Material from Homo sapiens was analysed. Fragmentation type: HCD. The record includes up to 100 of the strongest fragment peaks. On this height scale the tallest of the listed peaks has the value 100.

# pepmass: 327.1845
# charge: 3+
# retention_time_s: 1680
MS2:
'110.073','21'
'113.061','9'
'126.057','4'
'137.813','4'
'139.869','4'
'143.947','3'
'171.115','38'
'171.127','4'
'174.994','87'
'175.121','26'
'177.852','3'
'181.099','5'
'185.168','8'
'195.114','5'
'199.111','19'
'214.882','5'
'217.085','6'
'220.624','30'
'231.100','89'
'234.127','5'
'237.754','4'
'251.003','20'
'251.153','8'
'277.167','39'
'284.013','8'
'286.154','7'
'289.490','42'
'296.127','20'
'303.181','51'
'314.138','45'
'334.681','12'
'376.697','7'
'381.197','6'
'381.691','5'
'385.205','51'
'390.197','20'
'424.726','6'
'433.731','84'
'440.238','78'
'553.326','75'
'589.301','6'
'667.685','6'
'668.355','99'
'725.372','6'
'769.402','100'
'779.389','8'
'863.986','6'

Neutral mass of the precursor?
The value is 978.532 Da, the product of (m/z − 1.00728) and 3.

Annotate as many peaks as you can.
H immonium 110.073, int. PT-CO 171.115, y1 175.121, int. PT-H2O 181.099, int. PT 199.111, int. TD 217.085, y3 2+ 220.624, int. IH 251.153, y4 2+ 277.167, y2-NH3 286.154, y7 3+ 289.490, int. PTD-H2O 296.127, y2 303.181, int. PTD 314.138, y5 2+ 334.681, y6 2+ 385.205, y7-H2O 2+ 424.726, y7 2+ 433.731, y3 440.238, y4 553.326, y5 668.355, y6 769.402

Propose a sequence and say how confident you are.
IPTDIHQR - 0.99